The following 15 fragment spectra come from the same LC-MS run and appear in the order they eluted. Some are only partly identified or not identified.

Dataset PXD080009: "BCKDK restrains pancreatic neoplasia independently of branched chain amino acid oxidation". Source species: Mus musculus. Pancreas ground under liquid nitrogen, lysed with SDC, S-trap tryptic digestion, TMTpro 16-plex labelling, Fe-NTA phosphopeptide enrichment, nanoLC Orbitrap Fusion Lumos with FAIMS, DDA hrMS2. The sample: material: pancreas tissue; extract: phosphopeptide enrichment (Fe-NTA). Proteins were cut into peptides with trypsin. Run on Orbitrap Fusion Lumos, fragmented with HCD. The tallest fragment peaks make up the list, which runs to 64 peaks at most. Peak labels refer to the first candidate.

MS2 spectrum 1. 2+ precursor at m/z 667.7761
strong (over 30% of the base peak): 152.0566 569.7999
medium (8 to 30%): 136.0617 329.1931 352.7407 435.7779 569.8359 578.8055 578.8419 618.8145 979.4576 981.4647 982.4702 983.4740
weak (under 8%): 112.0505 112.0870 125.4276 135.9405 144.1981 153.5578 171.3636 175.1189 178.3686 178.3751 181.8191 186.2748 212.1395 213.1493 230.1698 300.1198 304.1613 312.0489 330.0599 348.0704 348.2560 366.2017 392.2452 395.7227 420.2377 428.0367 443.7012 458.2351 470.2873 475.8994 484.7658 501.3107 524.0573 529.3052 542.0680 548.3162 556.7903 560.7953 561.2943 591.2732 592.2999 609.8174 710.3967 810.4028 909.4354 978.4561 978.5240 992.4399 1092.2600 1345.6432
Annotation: y1 +R (175.1189); y3 +GP (329.1931); y4 +E (458.2351); b1 +(+304.21)-S (392.2452); b2 +H (529.3052); a2 (501.3107); imm R-NH3 (112.0870)
Top hit: (+304.21)-SHT(+79.97)S(+79.97)EGPR
Estimated confidence: 0.85
Could also be: another sequence or form, probability 0.15
Modifications: a TMTpro tag on the N-terminus, phosphorylation on T3 and phosphorylation on S4; From protein: Protein NDRG1 (Ndrg1, Q62433); Organism: Mus musculus

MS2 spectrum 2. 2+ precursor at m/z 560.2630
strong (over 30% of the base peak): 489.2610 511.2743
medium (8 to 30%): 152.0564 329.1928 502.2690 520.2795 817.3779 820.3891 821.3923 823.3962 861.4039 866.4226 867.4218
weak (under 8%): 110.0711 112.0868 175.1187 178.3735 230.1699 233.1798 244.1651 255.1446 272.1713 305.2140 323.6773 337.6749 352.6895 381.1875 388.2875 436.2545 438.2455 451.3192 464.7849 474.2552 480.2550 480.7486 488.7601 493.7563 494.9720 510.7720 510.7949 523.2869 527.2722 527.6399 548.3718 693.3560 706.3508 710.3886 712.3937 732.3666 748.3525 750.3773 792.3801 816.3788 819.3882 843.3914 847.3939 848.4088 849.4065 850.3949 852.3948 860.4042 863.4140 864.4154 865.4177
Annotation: y1 +R (175.1187); y2 +P (272.1713); y3 +G (329.1928); b1 +(+304.21)-M (436.2545); b2 +S (523.2869); y2-NH3 (255.1446); b4-H3PO4 (693.3560); b5-H3PO4 (750.3773); p-H3PO4++ (511.2743); imm R-NH3 (112.0868); whole tag (305.2140)
Top hit: (+304.21)-MSTS(+79.97)GPR
Estimated confidence: 0.55
Could also be: (+304.21)-MST(+79.97)SGPR, probability 0.40
Too few site-determining ions to place the modification firmly.
From protein: Keratin, type II cytoskeletal 8 (Krt8, P11679); Organism: Mus musculus

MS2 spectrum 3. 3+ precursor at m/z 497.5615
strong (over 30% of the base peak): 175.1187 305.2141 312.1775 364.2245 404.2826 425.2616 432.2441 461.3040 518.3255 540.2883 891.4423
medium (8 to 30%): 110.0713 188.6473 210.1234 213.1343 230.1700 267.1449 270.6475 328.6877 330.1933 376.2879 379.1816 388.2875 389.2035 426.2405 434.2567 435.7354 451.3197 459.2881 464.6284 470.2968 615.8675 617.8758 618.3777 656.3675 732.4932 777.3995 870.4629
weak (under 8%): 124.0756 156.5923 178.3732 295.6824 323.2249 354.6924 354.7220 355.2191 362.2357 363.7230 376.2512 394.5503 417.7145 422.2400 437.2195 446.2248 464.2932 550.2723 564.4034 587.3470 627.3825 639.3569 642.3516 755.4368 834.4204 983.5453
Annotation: y1 +R (175.1187); y2 +H (312.1775); y2++ (156.5923); y3 +L (425.2616); y3++ (213.1343); y4 +D (540.2883); y4++ (270.6475); y5 +V (639.3569); b1 +(+304.21)-V (404.2826); b2 +G (461.3040); b3 +G (518.3255); y6-H3PO4++ (354.6924); b4-H3PO4 (587.3470); a1 (376.2879); imm H (110.0713); whole tag (305.2141)
Top hit: (+304.21)-VGGS(+79.97)S(+79.97)VDLHR
Estimated confidence: 0.99
Modifications: a TMTpro tag on the N-terminus, phosphorylation on S4 and phosphorylation on S5

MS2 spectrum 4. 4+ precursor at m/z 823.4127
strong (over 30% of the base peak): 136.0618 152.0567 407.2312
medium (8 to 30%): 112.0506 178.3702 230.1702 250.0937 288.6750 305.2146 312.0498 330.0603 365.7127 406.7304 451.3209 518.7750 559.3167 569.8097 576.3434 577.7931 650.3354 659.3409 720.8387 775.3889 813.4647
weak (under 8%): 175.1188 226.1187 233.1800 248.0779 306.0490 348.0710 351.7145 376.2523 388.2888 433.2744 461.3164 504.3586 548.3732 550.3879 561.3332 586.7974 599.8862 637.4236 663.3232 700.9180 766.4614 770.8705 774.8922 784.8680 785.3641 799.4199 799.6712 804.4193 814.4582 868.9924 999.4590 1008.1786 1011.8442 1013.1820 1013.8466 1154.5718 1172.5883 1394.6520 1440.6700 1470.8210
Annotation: y1 +K(+304.21) (451.3209); y2 +V (550.3879); y3 +S (637.4236); y4 +E (766.4614); y5++ +K(+304.21) (599.8862); y7++ +SD (700.9180); y9++ +PQ (813.4647); b1 +(+304.21)-R (461.3164); b2 +D (576.3434); b2++ (288.6750); b4++ +PG (365.7127); y10-NH3++ (868.9924); b2-NH3 (559.3167); b5-H3PO4++ (407.2312); whole tag (305.2146)
Top hit: (+304.21)-RDPGT(+79.97)PENGNDQPQSDK(+304.21)ESVK(+304.21)
Estimated confidence: 0.95
Modifications: a TMTpro tag on the N-terminus, phosphorylation on T5, a TMTpro tag on K17 and a TMTpro tag on K21; From protein: Endomucin (Emcn, Q9R0H2); Organism: Mus musculus

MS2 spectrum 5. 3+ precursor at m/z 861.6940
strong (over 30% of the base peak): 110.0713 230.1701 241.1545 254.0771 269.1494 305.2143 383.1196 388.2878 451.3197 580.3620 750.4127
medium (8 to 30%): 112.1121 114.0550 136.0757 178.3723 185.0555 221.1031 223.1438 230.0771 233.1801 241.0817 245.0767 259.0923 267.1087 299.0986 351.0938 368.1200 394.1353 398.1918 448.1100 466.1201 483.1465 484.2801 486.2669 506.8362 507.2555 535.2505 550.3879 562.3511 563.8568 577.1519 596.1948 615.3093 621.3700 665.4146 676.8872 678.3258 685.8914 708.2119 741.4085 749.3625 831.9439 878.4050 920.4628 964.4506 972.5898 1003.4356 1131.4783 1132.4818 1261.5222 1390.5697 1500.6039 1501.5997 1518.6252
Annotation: y1 +K(+304.21) (451.3197); y2 +E (580.3620); y3++ +K(+304.21) (506.8362); y4++ +N (563.8568); y5++ +D (621.3700); y6++ +E (685.8914); y7++ +E (750.4127); y8++ +Y (831.9439); b1 +(+42.01)-A (114.0550); y2-H2O (562.3511); y6-H2O++ (676.8872); y7-H2O++ (741.4085); imm Y (136.0757); whole tag (305.2143)
Top hit: (+42.01)-ADNS(+79.97)S(+79.97)DEYEEDNK(+304.21)EK(+304.21)
Estimated confidence: 0.98
Modifications: acetylation on the N-terminus, phosphorylation on S4, phosphorylation on S5, a TMTpro tag on K13 and a TMTpro tag on K15; From protein: Intraflagellar transport protein 46 homolog (Ift46, Q9DB07); Organism: Mus musculus

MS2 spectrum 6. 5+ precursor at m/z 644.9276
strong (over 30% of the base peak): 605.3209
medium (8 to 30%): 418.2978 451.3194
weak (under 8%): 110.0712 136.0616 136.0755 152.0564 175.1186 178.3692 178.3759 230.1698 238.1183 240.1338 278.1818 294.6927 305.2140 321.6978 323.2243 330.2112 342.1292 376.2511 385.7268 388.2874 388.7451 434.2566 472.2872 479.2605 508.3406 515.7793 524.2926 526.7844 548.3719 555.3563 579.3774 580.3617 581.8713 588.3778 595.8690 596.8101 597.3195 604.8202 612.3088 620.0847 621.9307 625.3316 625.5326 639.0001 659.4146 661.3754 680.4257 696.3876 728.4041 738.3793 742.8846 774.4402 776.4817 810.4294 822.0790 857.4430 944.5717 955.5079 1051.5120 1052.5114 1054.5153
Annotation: y1 +K(+304.21) (451.3194); y2 +H (588.3778); y2++ (294.6927); y3 +A (659.4146); y3++ (330.2112); y4 +D (774.4402); b1 +(+304.21)-L (418.2978); b2 +H (555.3563); b2++ (278.1818); b3++ +S (321.6978); b4++ +Q (385.7268); p-H3PO4^5 (625.3316); imm H (110.0712); imm Y (136.0755); whole tag (305.2140); p-H3PO4^5 13C (625.5326)
Top hit: (+304.21)-LHSQY(+79.97)SGDK(+304.21)YHQWQDAHK(+304.21)
Estimated confidence: 0.35
Could also be: (+304.21)-LHSQYSGDK(+304.21)Y(+79.97)HQWQDAHK(+304.21), probability 0.30; (+304.21)-LHSQYS(+79.97)GDK(+304.21)YHQWQDAHK(+304.21), probability 0.25
Too few site-determining ions to place the modification firmly.
From protein: Protein transport protein Sec16B (Sec16b, Q91XT4); Organism: Mus musculus

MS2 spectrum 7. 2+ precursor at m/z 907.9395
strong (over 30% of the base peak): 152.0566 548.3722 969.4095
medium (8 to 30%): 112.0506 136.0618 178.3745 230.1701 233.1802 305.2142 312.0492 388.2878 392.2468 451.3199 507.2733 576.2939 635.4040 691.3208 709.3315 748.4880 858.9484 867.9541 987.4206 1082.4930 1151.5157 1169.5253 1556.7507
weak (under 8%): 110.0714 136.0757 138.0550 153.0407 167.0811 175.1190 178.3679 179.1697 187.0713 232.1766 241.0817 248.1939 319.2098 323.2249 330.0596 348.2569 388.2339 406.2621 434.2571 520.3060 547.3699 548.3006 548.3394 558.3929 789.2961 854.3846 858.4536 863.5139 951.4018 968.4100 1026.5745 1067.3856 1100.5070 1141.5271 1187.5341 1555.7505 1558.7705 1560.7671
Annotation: y1 +K(+304.21) (451.3199); y2 +P (548.3722); y3 +S (635.4040); y4 +L (748.4880); y5 +D (863.5139); y6 +Y (1026.5745); b1 +(+304.21)-S (392.2468); b2 +D (507.2733); b4 +S(+79.97)D (789.2961); b6 +YD (1067.3856); b3-H3PO4 (576.2939); b4-H3PO4 (691.3208); b5-H3PO4 (854.3846); b6-H3PO4 (969.4095); b7-H3PO4 (1082.4930); b8-H3PO4 (1169.5253); p-H3PO4++ (858.9484); imm Y (136.0757); whole tag (305.2142)
Top hit: (+304.21)-SDS(+79.97)DYDLSPK(+304.21)
Estimated confidence: 0.99
Modifications: a TMTpro tag on the N-terminus, phosphorylation on S3 and a TMTpro tag on K10

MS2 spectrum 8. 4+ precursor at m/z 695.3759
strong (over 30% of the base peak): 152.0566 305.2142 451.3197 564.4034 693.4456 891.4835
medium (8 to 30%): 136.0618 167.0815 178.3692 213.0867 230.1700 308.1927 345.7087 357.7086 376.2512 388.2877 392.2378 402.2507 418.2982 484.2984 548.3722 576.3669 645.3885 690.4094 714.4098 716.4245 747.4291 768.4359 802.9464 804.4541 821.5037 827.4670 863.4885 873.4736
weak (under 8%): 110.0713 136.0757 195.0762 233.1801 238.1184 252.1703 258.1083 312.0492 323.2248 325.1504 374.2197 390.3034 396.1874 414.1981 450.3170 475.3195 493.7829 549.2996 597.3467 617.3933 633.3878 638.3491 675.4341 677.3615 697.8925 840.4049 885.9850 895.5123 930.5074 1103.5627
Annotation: y1 +K(+304.21) (451.3197); y2 +L (564.4034); y3 +E (693.4456); y4 +Q (821.5037); b1 +(+304.21)-L (418.2982); b2 +G (475.3195); b3 +T (576.3669); b4 +G (633.3878); b5 +G (690.4094); b6 +G (747.4291); b7 +G (804.4541); b8 +S (891.4835); b10 +PD (1103.5627); b11++ +K(+304.21) (768.4359); y3-H2O (675.4341); y4-H2O++ (402.2507); y11-H3PO4++ (895.5123); b8-H2O (873.4736); b12-H3PO4++ (802.9464); b15-H3PO4++ (930.5074); a1 (390.3034); a3 (548.3722); a8 (863.4885); internal PD (213.0867); internal QE (258.1083); internal PDK(+304.21) (645.3885); whole tag (305.2142)
Top hit: (+304.21)-LGTGGGGSPDK(+304.21)S(+79.97)PSAQELK(+304.21)
Estimated confidence: 0.95
Could also be: (+304.21)-LGTGGGGSPDK(+304.21)SPS(+79.97)AQELK(+304.21), probability 0.05
Too few site-determining ions to place the modification firmly.
Modifications: a TMTpro tag on the N-terminus, a TMTpro tag on K11, phosphorylation on S12 and a TMTpro tag on K19; From protein: E3 ubiquitin-protein ligase CHIP (Stub1, Q9WUD1); Organism: Mus musculus

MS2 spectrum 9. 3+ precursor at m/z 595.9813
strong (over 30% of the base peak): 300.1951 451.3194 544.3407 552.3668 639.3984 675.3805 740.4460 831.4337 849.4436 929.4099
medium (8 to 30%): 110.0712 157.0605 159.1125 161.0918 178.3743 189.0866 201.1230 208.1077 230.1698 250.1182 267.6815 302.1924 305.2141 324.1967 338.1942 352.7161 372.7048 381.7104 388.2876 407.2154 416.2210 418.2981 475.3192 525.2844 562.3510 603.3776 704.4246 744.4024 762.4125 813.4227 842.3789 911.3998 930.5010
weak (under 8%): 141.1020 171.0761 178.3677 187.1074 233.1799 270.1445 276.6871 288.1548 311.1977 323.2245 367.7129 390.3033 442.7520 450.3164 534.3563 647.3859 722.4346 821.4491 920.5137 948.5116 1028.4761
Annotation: y1 +K(+304.21) (451.3194); y2 +T (552.3668); y2++ (276.6871); y3 +S (639.3984); y4 +T (740.4460); b1 +(+304.21)-I (418.2981); b2 +G (475.3192); y2-H2O (534.3563); y2-H2O++ (267.6815); y3-H2O++ (311.1977); y4-H2O (722.4346); b3-H3PO4 (544.3407); b4-H3PO4 (675.3805); b5-H3PO4 (762.4125); b5-H2O (842.3789); b6-H3PO4 (849.4436); b6-H2O (929.4099); b7-H3PO4 (948.5116); b7-H2O (1028.4761); a1 (390.3033); internal SV-CO (159.1125); internal TS-CO (161.0918); internal TS-H2O (171.0761); internal SV (187.1074); internal TS (189.0866); internal VT (201.1230); internal SVT-H2O (270.1445); internal SVT (288.1548); whole tag (305.2141)
Top hit: (+304.21)-IGS(+79.97)MSSVTSTK(+304.21)
Estimated confidence: 0.98
Modifications: a TMTpro tag on the N-terminus, phosphorylation on S3 and a TMTpro tag on K11; From protein: Protein ITPRID2 (Itprid2, Q922B9); Organism: Mus musculus

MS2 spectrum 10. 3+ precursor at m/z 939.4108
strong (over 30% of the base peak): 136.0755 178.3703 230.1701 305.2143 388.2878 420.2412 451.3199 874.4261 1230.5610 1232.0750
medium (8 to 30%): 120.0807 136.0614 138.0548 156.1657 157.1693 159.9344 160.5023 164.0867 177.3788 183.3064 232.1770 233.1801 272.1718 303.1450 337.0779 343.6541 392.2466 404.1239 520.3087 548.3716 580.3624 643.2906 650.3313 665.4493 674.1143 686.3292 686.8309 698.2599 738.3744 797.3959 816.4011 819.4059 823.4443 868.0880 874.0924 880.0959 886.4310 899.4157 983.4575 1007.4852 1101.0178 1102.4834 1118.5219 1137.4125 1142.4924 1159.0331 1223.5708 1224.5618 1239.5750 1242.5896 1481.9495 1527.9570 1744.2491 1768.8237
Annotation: y1 +K(+304.21) (451.3199); y2 +E (580.3624); y4 +NE (823.4443); b1 +(+304.21)-D (420.2412); b3 +ET (650.3313); b4 +F (797.3959); b6 +GE (983.4575); b9-H3PO4++ (686.3292); a1 (392.2466); imm F (120.0807); imm Y (136.0755); whole tag (305.2143); b9-H3PO4++ 13C (686.8309)
Top hit: (+304.21)-DETFGEYRS(+79.97)LES(+79.97)DNEEK(+304.21)
Estimated confidence: 0.95
Modifications: a TMTpro tag on the N-terminus, phosphorylation on S9, phosphorylation on S12 and a TMTpro tag on K17; From protein: Neural cell adhesion molecule L1 (L1cam, P11627); Organism: Mus musculus

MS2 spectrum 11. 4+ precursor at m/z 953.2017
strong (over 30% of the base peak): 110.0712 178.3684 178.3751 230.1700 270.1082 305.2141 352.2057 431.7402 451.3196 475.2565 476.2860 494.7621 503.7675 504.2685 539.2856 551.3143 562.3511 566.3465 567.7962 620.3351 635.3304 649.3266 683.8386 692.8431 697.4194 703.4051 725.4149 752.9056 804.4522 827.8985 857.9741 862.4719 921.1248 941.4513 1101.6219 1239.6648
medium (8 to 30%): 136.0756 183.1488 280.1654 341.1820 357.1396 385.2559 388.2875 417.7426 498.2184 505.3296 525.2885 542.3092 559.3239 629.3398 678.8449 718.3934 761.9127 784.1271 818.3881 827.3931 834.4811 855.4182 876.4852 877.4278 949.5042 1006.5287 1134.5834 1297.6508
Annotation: y1 +K(+304.21) (451.3196); y2 +D (566.3465); y3 +H (703.4051); y3++ (352.2057); y4 +T (804.4522); y7 +PSL (1101.6219); y7++ (551.3143); b2 +(+304.21)-SL (505.3296); b3 +G (562.3511); b4 +Y (725.4149); b5 +H (862.4719); b5++ (431.7402); b6 +S (949.5042); b6++ (475.2565); b7 +G (1006.5287); b7++ (503.7675); b8++ +A (539.2856); b9 +G (1134.5834); b9++ (567.7962); b10 +Y (1297.6508); b10++ (649.3266); b11++ +S (692.8431); b14++ +PDG (827.3931); b16++ +VE (941.4513); y7-H2O++ (542.3092); y9-H3PO4++ (629.3398); b7-H2O++ (494.7621); b11-H2O++ (683.8386); b14-H2O++ (818.3881); a4 (697.4194); a5 (834.4811); internal PDG (270.1082); internal SPDG (357.1396); internal PDGVE (498.2184); imm H (110.0712); imm Y (136.0756); whole tag (305.2141); b14++ 13C (827.8985)
Top hit: (+304.21)-SLGYHSGAGYSPDGVEPIS(+79.97)PVSS(+79.97)PSLTHDK(+304.21)
Estimated confidence: 0.80
Could also be: (+304.21)-SLGYHSGAGYSPDGVEPIS(+79.97)PVS(+79.97)SPSLTHDK(+304.21), probability 0.15
Too few site-determining ions to place the modification firmly.
From protein: Nuclear receptor corepressor 2 (Ncor2, Q9WU42); Organism: Mus musculus

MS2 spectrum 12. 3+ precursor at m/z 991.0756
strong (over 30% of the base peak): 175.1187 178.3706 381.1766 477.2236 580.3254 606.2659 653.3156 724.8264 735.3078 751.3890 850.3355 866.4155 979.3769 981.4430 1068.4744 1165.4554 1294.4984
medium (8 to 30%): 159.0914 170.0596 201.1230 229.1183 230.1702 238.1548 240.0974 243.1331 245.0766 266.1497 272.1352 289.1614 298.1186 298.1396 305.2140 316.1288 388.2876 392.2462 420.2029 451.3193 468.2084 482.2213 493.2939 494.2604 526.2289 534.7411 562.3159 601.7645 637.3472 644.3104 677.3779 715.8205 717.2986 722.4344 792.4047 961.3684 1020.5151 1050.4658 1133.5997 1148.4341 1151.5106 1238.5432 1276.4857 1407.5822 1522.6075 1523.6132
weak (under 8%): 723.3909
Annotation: y1 +R (175.1187); y2 +N (289.1614); y3 +M (420.2029); y4 +G (477.2236); y5 +E (606.2659); y6 +E (735.3078); y7 +D (850.3355); y8 +E (979.3769); y9 +W (1165.4554); y10 +E (1294.4984); y11 +L (1407.5822); y12 +D (1522.6075); b1 +(+304.21)-S (392.2462); b2 +T (493.2939); b3 +S (580.3254); b4 +G (637.3472); b5 +N (751.3890); b6 +D (866.4155); b7 +D (981.4430); b8 +S (1068.4744); y2-NH3 (272.1352); y6-H2O (717.2986); y8-H2O (961.3684); y9-NH3 (1148.4341); y10-H2O (1276.4857); b3-H2O (562.3159); b8-H2O (1050.4658); b9-H2O (1151.5106); b10-H3PO4 (1238.5432); a5 (723.3909); internal LD-CO (201.1230); internal LD (229.1183); internal LE (243.1331); internal ED (245.0766); internal EW-H2O (298.1186); internal EW (316.1288); imm W (159.0914); whole tag (305.2140); y12 13C (1523.6132)
Top hit: (+304.21)-STSGNDDSTS(+79.97)LDLEWEDEEGMNR
Estimated confidence: 0.85
Could also be: (+304.21)-STSGNDDST(+79.97)SLDLEWEDEEGMNR, probability 0.10
Too few site-determining ions to place the modification firmly.
Modifications: a TMTpro tag on the N-terminus and phosphorylation on S10; From protein: AP1AR (Ap1ar, E9PYF7); Organism: Mus musculus

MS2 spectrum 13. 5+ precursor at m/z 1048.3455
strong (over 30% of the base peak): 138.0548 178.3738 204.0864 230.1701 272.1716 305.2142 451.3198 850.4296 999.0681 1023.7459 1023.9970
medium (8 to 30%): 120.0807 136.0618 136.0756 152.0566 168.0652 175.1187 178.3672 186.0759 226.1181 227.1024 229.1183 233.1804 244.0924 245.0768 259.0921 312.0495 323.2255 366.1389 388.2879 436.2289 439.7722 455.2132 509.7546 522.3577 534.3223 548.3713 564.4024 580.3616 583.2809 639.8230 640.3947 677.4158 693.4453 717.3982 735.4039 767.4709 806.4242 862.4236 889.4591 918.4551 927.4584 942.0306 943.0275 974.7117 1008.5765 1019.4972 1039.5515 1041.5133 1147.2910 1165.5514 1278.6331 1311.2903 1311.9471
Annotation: y1 +K(+304.21) (451.3198); y2 +E (580.3616); y3 +P (677.4158); b5 (806.4242); b8 +TEE (1165.5514); b9 +L (1278.6331); b6-H2O (889.4591); imm F (120.0807); imm Y (136.0756); whole tag (305.2142)
Top hit: (+304.21)-GDELSTEELLYFSQLQVSK(+304.21)PADEK(+304.21)ETESGRNS(+79.97)PEK(+304.21)
Estimated confidence: 0.30
Could also be: (+304.21)-GDELSTEELLYFSQLQVSK(+304.21)PADEK(+304.21)ETES(+79.97)GRNSPEK(+304.21), probability 0.10; (+304.21)-GDELSTEELLY(+79.97)FSQLQVSK(+304.21)PADEK(+304.21)ETESGRNSPEK(+304.21), probability 0.05; (+304.21)-GDELSTEELLYFS(+79.97)QLQVSK(+304.21)PADEK(+304.21)ETESGRNSPEK(+304.21), probability 0.05; another sequence or form, probability 0.50
Too few site-determining ions to place the modification firmly.

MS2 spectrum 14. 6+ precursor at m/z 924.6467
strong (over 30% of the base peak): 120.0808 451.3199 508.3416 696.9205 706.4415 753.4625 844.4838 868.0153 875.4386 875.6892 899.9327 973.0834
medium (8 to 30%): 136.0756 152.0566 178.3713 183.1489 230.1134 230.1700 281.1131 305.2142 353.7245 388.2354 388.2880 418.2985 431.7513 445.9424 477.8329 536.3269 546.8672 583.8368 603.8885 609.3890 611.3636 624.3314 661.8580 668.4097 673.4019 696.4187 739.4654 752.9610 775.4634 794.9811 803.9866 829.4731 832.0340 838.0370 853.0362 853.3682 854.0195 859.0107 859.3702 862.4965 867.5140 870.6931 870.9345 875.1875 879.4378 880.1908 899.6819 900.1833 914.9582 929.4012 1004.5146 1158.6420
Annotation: y1 +K(+304.21) (451.3199); y2 +G (508.3416); y3 +T (609.3890); y4 +P (706.4415); y4++ (353.7245); b1 +(+304.21)-L (418.2985); b4++ +LEK(+304.21) (546.8672); b5++ +N (603.8885); b6++ +E (668.4097); b7++ +G (696.9205); b8++ +I (753.4625); b9++ +T (803.9866); b10++ +Q (868.0153); b12++ +PL (973.0834); b24+++ (1158.6420); y5-H3PO4 (775.4634); y5-H3PO4++ (388.2354); y6-H3PO4 (862.4965); y6-H3PO4++ (431.7513); b9-H2O++ (794.9811); b10-H2O++ (859.0107); internal TQ (230.1134); internal PDSPK(+304.21) (829.4731); imm F (120.0808); whole tag (305.2142)
Top hit: (+304.21)-LLEK(+304.21)NEGITQPLPDSPK(+304.21)PMGTDQAIDALSSDFTC(+57.02)SS(+79.97)PTGK(+304.21)
Estimated confidence: 0.90
Modifications: a TMTpro tag on the N-terminus, a TMTpro tag on K4, a TMTpro tag on K17, carbamidomethylation on C34, phosphorylation on S36 and a TMTpro tag on K40; From protein: Calpastatin (Cast, P51125); Organism: Mus musculus

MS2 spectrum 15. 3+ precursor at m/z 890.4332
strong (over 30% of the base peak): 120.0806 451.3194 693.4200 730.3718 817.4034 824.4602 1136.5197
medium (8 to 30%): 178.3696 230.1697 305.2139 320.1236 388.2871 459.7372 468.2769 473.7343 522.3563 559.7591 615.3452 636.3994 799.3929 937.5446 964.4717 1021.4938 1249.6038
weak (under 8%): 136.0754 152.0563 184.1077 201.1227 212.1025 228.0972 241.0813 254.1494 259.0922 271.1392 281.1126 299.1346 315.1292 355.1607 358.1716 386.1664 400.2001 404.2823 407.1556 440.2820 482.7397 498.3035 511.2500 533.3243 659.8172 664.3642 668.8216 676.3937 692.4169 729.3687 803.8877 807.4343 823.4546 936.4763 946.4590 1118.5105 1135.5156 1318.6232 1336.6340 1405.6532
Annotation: y1 +K(+304.21) (451.3194); y2 +A (522.3563); y3 +N (636.3994); y4 +G (693.4200); y5 +M (824.4602); y6 +I (937.5446); b1 +(+304.21)-Y (468.2769); b2 +F (615.3452); b3 +D (730.3718); b4 +S (817.4034); b5 +F (964.4717); b6 +G (1021.4938); b7 +D (1136.5197); b8 +L (1249.6038); b9 +S (1336.6340); y4-NH3 (676.3937); y5-NH3 (807.4343); b4-H2O (799.3929); b5-H2O (946.4590); b7-H2O (1118.5105); b9-H2O (1318.6232); b10-H2O (1405.6532); a1 (440.2820); a5 (936.4763); internal LS (201.1227); internal FGD (320.1236); internal DSFG (407.1556); imm F (120.0806); imm Y (136.0754); whole tag (305.2139)
Top hit: (+304.21)-YFDSFGDLSSAS(+79.97)AIMGNAK(+304.21)
Estimated confidence: 0.75
Could also be: (+304.21)-YFDSFGDLSS(+79.97)ASAIMGNAK(+304.21), probability 0.20
Too few site-determining ions to place the modification firmly.